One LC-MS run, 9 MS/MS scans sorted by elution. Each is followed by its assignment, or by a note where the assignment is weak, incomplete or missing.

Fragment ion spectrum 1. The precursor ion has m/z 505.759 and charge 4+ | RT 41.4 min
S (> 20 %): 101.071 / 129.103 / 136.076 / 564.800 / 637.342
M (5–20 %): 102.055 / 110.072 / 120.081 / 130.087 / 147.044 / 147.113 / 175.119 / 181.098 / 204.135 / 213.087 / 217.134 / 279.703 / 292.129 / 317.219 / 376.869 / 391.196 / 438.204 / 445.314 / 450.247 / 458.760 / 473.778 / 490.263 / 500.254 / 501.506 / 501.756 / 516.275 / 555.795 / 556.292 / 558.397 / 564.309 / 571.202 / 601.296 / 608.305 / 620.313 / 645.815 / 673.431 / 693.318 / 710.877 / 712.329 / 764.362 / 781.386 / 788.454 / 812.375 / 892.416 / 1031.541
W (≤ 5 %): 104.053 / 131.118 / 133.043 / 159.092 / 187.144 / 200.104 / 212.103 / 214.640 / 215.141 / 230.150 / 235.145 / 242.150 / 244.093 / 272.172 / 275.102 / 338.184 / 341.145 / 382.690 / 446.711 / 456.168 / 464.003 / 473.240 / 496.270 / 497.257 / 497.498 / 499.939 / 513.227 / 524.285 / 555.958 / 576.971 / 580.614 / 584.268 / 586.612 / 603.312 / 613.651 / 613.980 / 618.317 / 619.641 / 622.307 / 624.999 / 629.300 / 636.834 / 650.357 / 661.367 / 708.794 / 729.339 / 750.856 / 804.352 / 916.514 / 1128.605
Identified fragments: 101.071 (Imm-Q), 129.103 (y1-H2O+), 130.087 (y1-NH3+), 136.076 (Imm-Y), 147.113 (y1+), 200.104 (internal AQ), 204.135 (y2+), 213.087 (internal PN(+0.98)), 230.150 (internal TK), 244.093 (internal N(+0.98)Q), 275.102 (b2-NH3+), 279.703 (y5++), 292.129 (b2+), 317.219 (y3+), 341.145 (internal QPN(+0.98)), 376.869 (y10+++), 382.690 (b7++), 438.204 (b8-NH3++), 445.314 (y4+), 446.711 (b8++), 450.247 (y8-NH3++), 458.760 (y8++), 501.506 (prec-NH3++++), 501.756 (prec-NH3++++ iso1), 516.275 (y9++), 555.795 (y10-H2O++), 556.292 (y10-NH3++), 558.397 (y5+), 564.800 (y10++), 571.202 (internal PN(+0.98)QDD), 576.971 (y16+++), 619.641 (y17+++), 620.313 (y11-NH3++), 673.431 (y6+), 693.318 (b6+), 764.362 (b7+), 788.454 (y7+), 892.416 (b8+), 916.514 (y8+), 1031.541 (y9+), 1128.605 (y10+)
Rank 1: YQTKGDAQPN(+0.98)QDDLKIGK
Probability correct: 99%
Chemical formula: C86H138N24O32 | Share of listed intensity explained: 58%

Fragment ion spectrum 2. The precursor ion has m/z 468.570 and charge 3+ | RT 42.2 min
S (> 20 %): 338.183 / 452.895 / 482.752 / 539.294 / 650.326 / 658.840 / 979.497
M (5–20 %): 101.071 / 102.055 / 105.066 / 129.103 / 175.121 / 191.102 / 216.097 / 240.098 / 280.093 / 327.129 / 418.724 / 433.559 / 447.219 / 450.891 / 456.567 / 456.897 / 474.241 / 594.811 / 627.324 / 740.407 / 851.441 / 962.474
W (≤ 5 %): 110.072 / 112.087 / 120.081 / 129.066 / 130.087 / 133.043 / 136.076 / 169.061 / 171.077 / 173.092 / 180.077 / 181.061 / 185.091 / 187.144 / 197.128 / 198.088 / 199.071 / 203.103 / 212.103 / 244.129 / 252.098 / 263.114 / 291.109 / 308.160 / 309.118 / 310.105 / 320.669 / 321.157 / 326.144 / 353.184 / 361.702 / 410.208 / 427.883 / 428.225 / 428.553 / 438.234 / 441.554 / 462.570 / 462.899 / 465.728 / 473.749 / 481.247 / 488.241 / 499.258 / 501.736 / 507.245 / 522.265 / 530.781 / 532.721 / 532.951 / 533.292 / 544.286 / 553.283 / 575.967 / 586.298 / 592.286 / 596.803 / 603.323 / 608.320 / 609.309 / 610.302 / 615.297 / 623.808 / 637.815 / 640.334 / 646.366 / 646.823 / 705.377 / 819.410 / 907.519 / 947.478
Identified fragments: nothing assigned
Rank 1: unassigned

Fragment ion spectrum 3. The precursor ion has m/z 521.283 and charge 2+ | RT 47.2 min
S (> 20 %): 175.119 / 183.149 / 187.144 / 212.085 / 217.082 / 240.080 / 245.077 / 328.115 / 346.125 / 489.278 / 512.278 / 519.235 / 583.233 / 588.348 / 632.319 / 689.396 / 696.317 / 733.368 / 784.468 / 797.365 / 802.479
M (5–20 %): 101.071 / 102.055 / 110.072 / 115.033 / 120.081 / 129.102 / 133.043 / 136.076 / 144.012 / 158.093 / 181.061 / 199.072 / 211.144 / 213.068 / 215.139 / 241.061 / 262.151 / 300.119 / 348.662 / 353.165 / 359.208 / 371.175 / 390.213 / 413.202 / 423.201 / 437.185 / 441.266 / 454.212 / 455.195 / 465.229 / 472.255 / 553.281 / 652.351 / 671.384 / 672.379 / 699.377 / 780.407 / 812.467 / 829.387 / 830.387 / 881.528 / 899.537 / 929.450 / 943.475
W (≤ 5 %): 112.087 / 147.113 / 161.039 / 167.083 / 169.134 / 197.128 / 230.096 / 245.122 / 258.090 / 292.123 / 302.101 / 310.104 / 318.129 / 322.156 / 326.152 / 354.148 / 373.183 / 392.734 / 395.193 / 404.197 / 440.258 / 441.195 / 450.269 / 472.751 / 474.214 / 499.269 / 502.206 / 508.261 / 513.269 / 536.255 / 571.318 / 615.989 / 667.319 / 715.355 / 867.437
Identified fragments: nothing assigned
Rank 1: not identified

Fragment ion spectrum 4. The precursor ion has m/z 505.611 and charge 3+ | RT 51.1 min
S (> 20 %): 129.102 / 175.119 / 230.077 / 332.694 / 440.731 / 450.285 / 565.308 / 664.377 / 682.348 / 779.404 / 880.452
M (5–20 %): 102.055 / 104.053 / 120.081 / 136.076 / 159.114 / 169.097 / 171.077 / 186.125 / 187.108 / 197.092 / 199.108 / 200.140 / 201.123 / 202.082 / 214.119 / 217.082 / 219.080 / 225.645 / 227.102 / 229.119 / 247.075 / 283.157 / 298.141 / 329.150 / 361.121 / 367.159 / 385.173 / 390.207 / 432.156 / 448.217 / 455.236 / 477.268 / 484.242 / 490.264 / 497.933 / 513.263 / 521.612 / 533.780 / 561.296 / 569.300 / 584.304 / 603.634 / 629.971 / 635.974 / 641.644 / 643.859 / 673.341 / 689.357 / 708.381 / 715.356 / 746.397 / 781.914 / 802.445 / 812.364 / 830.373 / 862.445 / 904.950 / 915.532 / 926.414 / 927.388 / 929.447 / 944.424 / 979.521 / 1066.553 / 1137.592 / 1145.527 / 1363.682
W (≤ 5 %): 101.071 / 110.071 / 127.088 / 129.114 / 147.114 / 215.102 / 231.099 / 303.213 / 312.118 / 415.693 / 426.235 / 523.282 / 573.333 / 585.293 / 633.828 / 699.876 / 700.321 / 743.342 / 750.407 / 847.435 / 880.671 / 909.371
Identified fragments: 101.071 (Imm-Q), 102.055 (Imm-E), 129.114 (Imm-R), 175.119 (y1+), 201.123 (a2+), 229.119 (b2+), 448.217 (y4+), 561.296 (y5+), 643.859 (y11++), 689.357 (y6+), 708.381 (y12++), 802.445 (y7+), 915.532 (y8+)
Rank 1: VEENKILQISGER
Probability correct: 90%
Chemical formula: C64H111N19O23 | Share of listed intensity explained: 10% | Specificity: one end was not made by the enzyme

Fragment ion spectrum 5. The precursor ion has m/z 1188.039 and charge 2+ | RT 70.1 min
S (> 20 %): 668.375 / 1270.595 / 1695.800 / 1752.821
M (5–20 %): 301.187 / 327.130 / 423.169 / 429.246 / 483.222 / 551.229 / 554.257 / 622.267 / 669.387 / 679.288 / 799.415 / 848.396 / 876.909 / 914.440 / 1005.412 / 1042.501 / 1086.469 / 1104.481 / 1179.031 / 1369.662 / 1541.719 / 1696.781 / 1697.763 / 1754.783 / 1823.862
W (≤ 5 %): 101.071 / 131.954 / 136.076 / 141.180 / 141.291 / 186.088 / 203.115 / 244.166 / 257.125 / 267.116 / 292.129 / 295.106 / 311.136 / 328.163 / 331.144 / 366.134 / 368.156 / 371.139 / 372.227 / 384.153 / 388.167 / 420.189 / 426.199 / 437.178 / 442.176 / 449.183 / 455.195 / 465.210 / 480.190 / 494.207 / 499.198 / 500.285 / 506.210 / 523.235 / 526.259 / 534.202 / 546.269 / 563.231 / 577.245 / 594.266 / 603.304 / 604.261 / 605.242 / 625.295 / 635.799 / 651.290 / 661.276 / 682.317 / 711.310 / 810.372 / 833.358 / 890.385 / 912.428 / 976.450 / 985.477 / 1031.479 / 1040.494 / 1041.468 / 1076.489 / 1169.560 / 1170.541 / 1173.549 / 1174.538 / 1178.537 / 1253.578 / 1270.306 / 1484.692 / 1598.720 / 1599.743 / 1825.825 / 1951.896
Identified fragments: 101.071 (Imm-Q), 136.076 (Imm-Y), 186.088 (internal QG), 244.166 (y2+), 257.125 (internal QGA), 267.116 (a2+), 292.129 (internal YQ), 301.187 (y3+), 327.130 (internal PGGD), 328.163 (internal QGAA), 372.227 (y4+), 420.189 (internal YQGA), 423.169 (b3+), 426.199 (internal PGGDV), 429.246 (y5+), 480.190 (b4+), 500.285 (y6+), 523.235 (a5+), 534.202 (b5-NH3+), 551.229 (b5+), 604.261 (b6-H2O+), 605.242 (b6-NH3+), 622.267 (b6+), 635.799 (y14++), 651.290 (a7+), 661.276 (b7-H2O+), 668.375 (y8+), 679.288 (b7+), 799.415 (y9+), 833.358 (b9+), 848.396 (y19++), 876.909 (y20++), 890.385 (b10+), 912.428 (y21++), 914.440 (y10+), 976.450 (y23++), 985.477 (y11+), 1005.412 (b11+), 1031.479 (y24-H2O++), 1040.494 (y24++), 1042.501 (y12+), 1076.489 (a12+), 1086.469 (b12-H2O+), 1104.481 (b12+), 1173.549 (y13+), 1178.537 (prec-H2O++), 1179.031 (prec-NH3++), 1253.578 (y14-NH3+), 1270.595 (y14+), 1369.662 (y15+), 1484.692 (y16+), 1541.719 (y17+), 1598.720 (y18+), 1695.800 (y19+), 1752.821 (y20+), 1823.862 (y21+), 1951.896 (y23+)
Rank 1: MYQGAAGPGGDVPMGADMPAAGAGPK selected as M+1
Probability correct: 99%
Chemical formula: C100H156N28O33S3 | Share of listed intensity explained: 74%

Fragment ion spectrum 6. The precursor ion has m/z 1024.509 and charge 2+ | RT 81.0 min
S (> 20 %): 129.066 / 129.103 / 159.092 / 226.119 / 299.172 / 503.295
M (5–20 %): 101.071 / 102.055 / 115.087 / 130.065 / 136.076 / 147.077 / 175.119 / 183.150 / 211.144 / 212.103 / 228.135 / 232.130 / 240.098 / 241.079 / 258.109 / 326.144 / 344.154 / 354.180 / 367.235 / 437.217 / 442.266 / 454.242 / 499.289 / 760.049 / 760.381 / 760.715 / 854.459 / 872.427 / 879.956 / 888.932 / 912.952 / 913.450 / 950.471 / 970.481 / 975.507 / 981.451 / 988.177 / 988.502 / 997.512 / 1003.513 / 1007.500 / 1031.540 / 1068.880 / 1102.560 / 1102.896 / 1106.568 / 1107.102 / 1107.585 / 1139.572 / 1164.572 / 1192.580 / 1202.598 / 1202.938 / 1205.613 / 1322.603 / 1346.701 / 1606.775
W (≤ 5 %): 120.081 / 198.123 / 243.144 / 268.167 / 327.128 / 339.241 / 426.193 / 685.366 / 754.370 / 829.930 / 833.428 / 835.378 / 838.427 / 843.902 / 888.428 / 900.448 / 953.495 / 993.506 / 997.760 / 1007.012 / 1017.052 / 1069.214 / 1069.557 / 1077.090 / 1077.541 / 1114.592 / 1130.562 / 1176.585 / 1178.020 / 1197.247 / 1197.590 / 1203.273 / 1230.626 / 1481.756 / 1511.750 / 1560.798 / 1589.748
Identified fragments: 101.071 (a1+), 102.055 (Imm-E), 136.076 (Imm-Y), 159.092 (Imm-W), 232.130 (y2+), 326.144 (b3-H2O+), 327.128 (b3-NH3+), 344.154 (b3+), 426.193 (b4-NH3+), 442.266 (y4+), 499.289 (y5+), 685.366 (y6+), 754.370 (b7-H2O+), 843.902 (b15-NH3++), 900.448 (b16-NH3++), 1192.580 (b10+), 1589.748 (b14-NH3+), 1606.775 (b14+)
Rank 1: QSQVSELKYEGNWGPLVN
Probability correct: 60%

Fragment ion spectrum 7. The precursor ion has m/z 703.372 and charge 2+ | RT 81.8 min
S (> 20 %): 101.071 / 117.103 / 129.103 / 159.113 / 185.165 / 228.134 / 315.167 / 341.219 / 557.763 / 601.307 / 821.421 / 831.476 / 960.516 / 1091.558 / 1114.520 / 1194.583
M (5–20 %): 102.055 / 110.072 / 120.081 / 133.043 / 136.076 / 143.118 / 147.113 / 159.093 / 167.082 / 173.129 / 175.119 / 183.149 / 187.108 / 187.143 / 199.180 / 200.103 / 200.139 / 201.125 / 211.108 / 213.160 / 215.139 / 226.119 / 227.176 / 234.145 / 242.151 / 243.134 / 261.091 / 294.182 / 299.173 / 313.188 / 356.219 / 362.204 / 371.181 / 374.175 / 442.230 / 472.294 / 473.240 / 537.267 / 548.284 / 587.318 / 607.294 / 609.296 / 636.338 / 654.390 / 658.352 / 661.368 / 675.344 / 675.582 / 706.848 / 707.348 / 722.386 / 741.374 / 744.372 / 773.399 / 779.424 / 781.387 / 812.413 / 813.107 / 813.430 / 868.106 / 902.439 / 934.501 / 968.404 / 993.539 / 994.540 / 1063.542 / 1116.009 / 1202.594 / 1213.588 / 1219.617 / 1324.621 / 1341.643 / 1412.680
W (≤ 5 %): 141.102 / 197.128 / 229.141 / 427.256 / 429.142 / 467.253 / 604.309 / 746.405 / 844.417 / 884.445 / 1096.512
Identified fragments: 102.055 (Imm-E), 129.103 (y1-H2O+), 147.113 (y1+), 159.093 (Imm-W), 173.129 (a2+), 201.125 (b2+), 234.145 (y2+), 362.204 (y4+), 548.284 (y5+), 661.368 (y6+), 831.476 (y8+)
Rank 1: SIEM(+15.99)PGLLWGASK selected as M+1
Probability correct: 55%
Alternatives: SIEMP(+15.99)GLLWGASK selected as M+1 (25%)

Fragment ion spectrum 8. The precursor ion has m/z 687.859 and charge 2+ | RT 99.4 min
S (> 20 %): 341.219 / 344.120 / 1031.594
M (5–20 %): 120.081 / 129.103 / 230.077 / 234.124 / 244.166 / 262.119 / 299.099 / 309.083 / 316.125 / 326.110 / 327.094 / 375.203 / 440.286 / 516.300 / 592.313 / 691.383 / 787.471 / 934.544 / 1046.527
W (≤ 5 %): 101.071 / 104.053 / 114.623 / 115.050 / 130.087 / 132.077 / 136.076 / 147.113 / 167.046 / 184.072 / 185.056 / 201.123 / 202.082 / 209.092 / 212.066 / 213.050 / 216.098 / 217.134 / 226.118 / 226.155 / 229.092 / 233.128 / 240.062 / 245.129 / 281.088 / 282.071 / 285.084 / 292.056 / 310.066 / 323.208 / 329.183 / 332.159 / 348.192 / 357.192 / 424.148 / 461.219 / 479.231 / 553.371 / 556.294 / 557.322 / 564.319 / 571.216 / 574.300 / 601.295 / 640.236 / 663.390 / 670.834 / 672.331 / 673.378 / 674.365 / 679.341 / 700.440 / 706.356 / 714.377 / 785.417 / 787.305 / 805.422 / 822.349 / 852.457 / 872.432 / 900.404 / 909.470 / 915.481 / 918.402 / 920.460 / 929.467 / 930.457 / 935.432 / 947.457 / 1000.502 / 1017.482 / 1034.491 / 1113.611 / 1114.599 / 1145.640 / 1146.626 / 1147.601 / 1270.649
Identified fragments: 120.081 (Imm-F), 129.103 (y1-H2O+), 130.087 (y1-NH3+), 147.113 (y1+), 202.082 (a2+), 212.066 (b2-H2O+), 213.050 (b2-NH3+), 217.134 (internal PF-CO), 226.155 (y2-H2O+), 230.077 (b2+), 244.166 (y2+), 245.129 (internal PF), 316.125 (a3+), 323.208 (y3-H2O+), 326.110 (b3-H2O+), 327.094 (b3-NH3+), 332.159 (internal PFS), 341.219 (y3+), 344.120 (b3+), 348.192 (internal SFL), 424.148 (b4-NH3+), 440.286 (y4+), 479.231 (internal PFSF), 516.300 (y9++), 553.371 (y5+), 564.319 (y10-H2O++), 571.216 (b5-NH3+), 592.313 (internal PFSFL), 679.341 (prec-NH3++), 691.383 (internal PFSFLV), 700.440 (y6+), 787.471 (y7+), 822.349 (b7+), 918.402 (b8-NH3+), 934.544 (y8+), 935.432 (b8+), 1031.594 (y9+), 1034.491 (b9+), 1145.640 (y10+)
Rank 1: NN(+0.98)NPFSFLVPPK
Probability correct: 95%
Chemical formula: C65H95N15O18 | Share of listed intensity explained: 68%

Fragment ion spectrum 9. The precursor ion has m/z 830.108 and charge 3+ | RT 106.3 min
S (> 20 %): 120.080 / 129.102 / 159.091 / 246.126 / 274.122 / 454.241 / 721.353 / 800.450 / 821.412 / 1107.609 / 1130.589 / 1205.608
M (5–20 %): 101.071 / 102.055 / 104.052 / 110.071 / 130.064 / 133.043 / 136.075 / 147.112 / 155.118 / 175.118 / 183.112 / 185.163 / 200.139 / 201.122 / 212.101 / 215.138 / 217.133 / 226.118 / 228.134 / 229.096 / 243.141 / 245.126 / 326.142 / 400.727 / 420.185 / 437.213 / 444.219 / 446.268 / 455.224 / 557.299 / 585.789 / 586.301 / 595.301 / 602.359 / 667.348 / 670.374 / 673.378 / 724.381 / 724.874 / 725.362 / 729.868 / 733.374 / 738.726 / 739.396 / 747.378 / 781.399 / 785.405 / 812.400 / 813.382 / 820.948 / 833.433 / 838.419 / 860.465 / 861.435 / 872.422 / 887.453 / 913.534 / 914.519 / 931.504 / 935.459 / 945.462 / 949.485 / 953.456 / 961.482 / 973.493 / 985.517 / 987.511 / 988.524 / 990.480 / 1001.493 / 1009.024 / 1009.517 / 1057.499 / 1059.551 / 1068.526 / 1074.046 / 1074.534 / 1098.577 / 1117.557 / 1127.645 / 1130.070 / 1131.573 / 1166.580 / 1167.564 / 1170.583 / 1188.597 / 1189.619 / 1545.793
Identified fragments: 101.071 (Imm-Q), 102.055 (Imm-E), 120.080 (Imm-F), 129.102 (y1-H2O+), 133.043 (a1+), 147.112 (y1+), 246.126 (a2+), 274.122 (b2+), 400.727 (y7++), 800.450 (y7+), 812.400 (b7-H2O+), 813.382 (b7-NH3+), 820.948 (y15-H2O++), 913.534 (y8+), 1059.551 (y19++), 1127.645 (y10+), 1545.793 (y14+)
Rank 1: C(+57.02)IPFAQLLDSSQ(+0.98)TLLPADELKK
Probability correct: 55%
Alternatives: C(+57.02)IPFAQLLDSSQTLLPADELKK selected as M+1 (15%); C(+57.02)IPFAQ(+0.98)LLDSSQTLLPADELKK (5%)

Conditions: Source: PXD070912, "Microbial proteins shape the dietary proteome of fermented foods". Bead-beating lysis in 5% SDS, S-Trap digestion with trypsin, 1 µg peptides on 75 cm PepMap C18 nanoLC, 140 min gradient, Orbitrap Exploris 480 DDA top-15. Conditions of this sample: material: tempeh; extract: SDS lysate, S-Trap tryptic peptides. The proteins had been digested by trypsin. Acquisition details: instrument Orbitrap Exploris 480, fragmentation HCD.